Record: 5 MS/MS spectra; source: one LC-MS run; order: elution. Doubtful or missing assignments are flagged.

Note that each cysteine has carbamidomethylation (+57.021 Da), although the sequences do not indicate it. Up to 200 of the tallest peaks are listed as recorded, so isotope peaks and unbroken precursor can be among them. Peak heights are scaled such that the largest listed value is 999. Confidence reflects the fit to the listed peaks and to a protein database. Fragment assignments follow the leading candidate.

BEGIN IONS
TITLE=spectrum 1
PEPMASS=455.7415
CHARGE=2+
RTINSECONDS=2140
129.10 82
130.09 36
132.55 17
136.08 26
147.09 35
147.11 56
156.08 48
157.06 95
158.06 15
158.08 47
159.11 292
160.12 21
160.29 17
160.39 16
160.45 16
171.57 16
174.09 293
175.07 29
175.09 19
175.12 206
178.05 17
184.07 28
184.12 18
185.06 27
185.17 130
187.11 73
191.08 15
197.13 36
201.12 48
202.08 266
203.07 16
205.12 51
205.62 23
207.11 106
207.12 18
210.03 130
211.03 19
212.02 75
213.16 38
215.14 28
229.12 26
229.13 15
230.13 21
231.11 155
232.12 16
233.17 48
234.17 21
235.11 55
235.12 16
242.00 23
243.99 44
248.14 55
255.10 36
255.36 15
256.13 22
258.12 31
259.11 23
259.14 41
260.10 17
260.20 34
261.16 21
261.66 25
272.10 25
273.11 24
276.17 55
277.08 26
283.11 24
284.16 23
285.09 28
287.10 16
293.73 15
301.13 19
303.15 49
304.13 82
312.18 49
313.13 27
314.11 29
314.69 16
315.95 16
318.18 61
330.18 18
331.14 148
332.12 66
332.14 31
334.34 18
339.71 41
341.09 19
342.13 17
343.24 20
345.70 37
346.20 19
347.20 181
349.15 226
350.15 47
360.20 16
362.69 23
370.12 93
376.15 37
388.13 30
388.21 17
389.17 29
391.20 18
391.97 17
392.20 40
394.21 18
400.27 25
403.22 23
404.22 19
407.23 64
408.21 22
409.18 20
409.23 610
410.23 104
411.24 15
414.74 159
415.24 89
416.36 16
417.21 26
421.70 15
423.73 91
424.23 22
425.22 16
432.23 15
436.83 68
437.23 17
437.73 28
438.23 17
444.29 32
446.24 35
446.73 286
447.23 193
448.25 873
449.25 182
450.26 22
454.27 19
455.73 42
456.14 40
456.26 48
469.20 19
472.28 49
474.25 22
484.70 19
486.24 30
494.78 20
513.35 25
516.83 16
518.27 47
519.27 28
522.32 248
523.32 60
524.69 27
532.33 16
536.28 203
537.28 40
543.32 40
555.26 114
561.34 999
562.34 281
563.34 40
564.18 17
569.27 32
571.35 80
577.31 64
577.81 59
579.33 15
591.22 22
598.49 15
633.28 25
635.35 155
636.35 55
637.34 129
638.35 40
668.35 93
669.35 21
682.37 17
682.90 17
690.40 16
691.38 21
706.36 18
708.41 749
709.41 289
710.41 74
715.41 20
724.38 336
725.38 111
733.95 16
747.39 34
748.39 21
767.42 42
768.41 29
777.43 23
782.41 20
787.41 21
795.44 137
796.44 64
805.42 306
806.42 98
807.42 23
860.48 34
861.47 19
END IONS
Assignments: y1 175.12, y2 276.17, y3 347.20, y4 448.25, y5 561.34, y6 708.41, y7 795.44, b2 202.08, b3 349.15, y2-NH3 259.14, y3-NH3 330.18, y5-H2O 543.32, y6-H2O 690.40, y6-NH3 691.38, y6-H2O(2+) 345.70, y7-H2O 777.43, b2-H2O 184.07, b2-NH3 185.06, b3-H2O 331.14, b3-NH3 332.12, a2 174.09, parent-H2O(2+) 446.24, parent-NH3(2+) 446.73, int(LT-H2O) 197.13, int(SF-CO) 207.11, int(LT) 215.14, int(FL-CO) 233.17, int(SF) 235.11, int(FL) 261.16, a2 13C 175.09, b3-H2O 13C 332.14, y6-H2O(2+) 13C 346.20, b3 13C 350.15, parent-NH3(2+) 13C 447.23, y4 13C 449.25, y4 13C2 450.26, y5 13C 562.34, y5 13C2 563.34, y6 13C 709.41, y6 13C2 710.41, y7 13C 796.44
Shortlist:
- NSFLTATR with an M+1 precursor | probable
Mods: none
Molecular formula: C39H64N12O13
Calculated monoisotopic mass: 908.4716 Da
Cleavages seen: 7 of 7
From protein: Large ribosomal subunit assembly factor BipA (typA, A0A916KNG6)

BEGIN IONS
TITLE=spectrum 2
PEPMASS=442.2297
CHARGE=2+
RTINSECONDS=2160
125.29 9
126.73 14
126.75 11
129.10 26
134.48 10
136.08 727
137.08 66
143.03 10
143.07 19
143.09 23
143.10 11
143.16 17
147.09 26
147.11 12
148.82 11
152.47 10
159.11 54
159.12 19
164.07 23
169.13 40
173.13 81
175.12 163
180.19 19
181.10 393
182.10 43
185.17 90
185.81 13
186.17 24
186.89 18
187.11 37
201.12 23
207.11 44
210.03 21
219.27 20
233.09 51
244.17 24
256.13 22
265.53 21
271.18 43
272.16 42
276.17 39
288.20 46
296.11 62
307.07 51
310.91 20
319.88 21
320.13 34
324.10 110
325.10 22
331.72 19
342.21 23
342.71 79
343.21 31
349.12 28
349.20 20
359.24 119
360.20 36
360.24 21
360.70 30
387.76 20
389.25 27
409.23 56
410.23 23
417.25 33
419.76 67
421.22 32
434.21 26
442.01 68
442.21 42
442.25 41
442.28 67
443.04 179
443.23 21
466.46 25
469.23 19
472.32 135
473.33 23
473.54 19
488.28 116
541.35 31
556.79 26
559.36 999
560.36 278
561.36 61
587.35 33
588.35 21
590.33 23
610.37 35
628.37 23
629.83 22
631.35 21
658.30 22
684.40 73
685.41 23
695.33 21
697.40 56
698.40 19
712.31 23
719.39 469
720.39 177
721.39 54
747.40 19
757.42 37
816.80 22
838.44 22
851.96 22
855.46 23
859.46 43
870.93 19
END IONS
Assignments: y1 175.12, y2 288.20, y3 359.24, y4 472.32, y5 559.36, y6 719.39, y6(2+) 360.20, b2 324.10, y2-NH3 271.18, y3-NH3 342.21, y5-H2O 541.35, a2 296.11, int(SL-CO) 173.13, int(SL) 201.12, int(SLA) 272.16, Y immonium 136.08, Y immonium 13C 137.08, b2 13C 325.10, y3 13C 360.24, y6(2+) 13C 360.70, y4 13C 473.33, y5 13C 560.36, y5 13C2 561.36, y6 13C 720.39, y6 13C2 721.39
Shortlist:
- YCSLAIR with an M+1 precursor | secure
Mods: only the fixed ones
Molecular formula: C38H63N11O11S
Calculated monoisotopic mass: 881.4429 Da
Cleavages seen: 6 of 6
From protein: Translin family protein (cbdbA759, A0A916KME7)

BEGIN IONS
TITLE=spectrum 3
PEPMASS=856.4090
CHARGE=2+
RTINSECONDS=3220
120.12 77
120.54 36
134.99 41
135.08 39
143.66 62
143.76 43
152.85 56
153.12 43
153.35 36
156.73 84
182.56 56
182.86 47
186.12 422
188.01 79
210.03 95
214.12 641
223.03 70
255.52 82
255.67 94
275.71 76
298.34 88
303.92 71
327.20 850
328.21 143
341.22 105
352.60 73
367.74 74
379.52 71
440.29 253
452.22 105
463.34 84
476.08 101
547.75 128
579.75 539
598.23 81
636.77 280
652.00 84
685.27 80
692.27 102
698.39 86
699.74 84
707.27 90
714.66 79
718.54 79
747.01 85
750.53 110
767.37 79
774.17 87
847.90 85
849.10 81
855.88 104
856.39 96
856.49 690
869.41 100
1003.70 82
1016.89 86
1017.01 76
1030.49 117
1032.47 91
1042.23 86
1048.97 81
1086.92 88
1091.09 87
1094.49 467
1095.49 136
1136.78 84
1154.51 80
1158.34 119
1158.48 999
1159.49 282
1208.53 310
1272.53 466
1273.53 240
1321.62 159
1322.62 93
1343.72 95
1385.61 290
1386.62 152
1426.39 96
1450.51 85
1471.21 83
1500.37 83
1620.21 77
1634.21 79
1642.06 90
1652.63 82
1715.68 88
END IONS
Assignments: y4 452.22, y7 767.37, y10 1158.48, y10(2+) 579.75, y11 1272.53, y11(2+) 636.77, y12 1385.61, b2 214.12, b3 327.20, b4 440.29, y10-CH4SO 1094.49, y10-CH4SO(2+) 547.75, y11-CH4SO 1208.53, a2 186.12, parent-NH3(2+) 847.90, int(ILN) 341.22, int(PMM(diox)VTD) 707.27, b3 13C 328.21, y10-CH4SO 13C 1095.49, y10 13C 1159.49, y11 13C 1273.53, y12 13C 1386.62
Shortlist:
- NVILNPMM(diox)VTDTM(ox)GK | outside chance
- NVILNPM(diox)MVTDTM(ox)GK | outside chance
The peaks do not settle the modification site.

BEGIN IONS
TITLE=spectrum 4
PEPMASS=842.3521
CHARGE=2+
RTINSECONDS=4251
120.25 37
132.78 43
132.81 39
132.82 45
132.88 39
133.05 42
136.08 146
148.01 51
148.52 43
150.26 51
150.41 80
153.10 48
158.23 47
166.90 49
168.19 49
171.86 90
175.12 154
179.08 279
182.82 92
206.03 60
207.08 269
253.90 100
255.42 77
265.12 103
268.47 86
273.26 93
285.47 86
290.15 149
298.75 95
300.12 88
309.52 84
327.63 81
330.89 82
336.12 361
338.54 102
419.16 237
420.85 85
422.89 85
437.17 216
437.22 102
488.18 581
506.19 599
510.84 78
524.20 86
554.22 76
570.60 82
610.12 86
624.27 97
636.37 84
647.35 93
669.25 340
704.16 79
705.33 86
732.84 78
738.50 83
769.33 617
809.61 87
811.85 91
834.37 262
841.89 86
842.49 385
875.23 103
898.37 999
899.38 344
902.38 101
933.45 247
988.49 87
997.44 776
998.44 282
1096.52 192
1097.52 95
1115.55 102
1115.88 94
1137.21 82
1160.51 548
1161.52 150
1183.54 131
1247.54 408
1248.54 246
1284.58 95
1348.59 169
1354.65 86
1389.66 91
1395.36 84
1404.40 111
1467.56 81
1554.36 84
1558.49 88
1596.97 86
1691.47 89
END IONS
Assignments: y1 175.12, y2 290.15, y3 437.22, y6 769.33, y7 898.37, y8 997.44, y9 1160.51, y10 1247.54, y10(2+) 624.27, y11 1348.59, b1 207.08, b2 336.12, b3 437.17, b4 524.20, y6-CH4SO 705.33, y7-CH4SO 834.37, y8-CH4SO 933.45, y10-CH4SO 1183.54, y11-CH4SO 1284.58, b3-H2O 419.16, b4-H2O 506.19, b5-H2O 669.25, a1 179.08, Y immonium 136.08, y7 13C 899.38, y8 13C 998.44, y9 13C 1161.52, y10 13C 1248.54
Shortlist:
- (carb)-YETSYVEGM(ox)QFDR | probable
Mods: carbamylation on the N-terminus and oxidation on M9
Molecular formula: C72H102N18O27S
Calculated monoisotopic mass: 1682.6883 Da
Cleavages seen: 10 of 12
From protein: Chaperonin GroEL (groEL, Q3ZYW8)

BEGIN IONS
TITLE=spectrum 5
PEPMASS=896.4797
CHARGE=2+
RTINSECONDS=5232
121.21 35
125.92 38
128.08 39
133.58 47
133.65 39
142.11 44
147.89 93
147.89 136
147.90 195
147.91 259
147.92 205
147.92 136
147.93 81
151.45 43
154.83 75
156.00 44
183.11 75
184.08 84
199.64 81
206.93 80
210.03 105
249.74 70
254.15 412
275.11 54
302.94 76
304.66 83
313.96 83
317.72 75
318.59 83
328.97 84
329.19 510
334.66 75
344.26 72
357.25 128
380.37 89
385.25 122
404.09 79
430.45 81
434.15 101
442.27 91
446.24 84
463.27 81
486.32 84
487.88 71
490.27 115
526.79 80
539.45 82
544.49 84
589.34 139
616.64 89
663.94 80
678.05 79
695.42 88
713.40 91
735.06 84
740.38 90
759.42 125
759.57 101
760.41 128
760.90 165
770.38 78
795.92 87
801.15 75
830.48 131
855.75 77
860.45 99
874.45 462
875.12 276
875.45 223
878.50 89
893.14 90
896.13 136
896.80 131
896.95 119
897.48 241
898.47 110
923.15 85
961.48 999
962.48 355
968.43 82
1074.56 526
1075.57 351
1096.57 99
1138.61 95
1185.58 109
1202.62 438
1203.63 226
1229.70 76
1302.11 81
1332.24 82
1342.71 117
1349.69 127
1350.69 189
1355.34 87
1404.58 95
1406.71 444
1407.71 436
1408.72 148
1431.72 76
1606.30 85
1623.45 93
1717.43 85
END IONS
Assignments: y3 329.19, y7 759.42, y8 874.45, y9 961.48, y10 1074.56, y11 1202.62, y13 1406.71, y14(2+) 760.41, y15(2+) 795.92, b4 385.25, b5 442.27, b6 589.34, b8 830.48, b13 1349.69, y7-CH4SO 695.42, y9-CH4SO 897.48, y11-NH3 1185.58, y13-CH4SO 1342.71, b2-H2O 183.11, b3-H2O 254.15, a4 357.25, int(LGFQ) 446.24, y8 13C 875.45, y9 13C 962.48, y10 13C 1075.57, y11 13C 1203.63, b13 13C 1350.69, y13 13C 1407.71, y13 13C2 1408.72
Shortlist:
- VTALGFQLSN(deam)GM(ox)LIGPR with an M+1 precursor | uncertain

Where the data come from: The sample was obtained from Dehalococcoides mccartyi CBDB1. Urea lysis with freeze/thaw and sonication, DTT/IAA, trypsin digestion, C18 desalting; acetyl-lysine peptides enriched with PTMScan antibody beads; nanoLC C18 100 min gradient, Orbitrap Fusion or Q Exactive HF, HCD data-dependent acquisition. Sample details: strain: CBDB1; material: cells; medium: carbonate-buffered synthetic medium with acetate, hydrogen and 1,2,3-trichlorobenzene. Proteolysis: trypsin.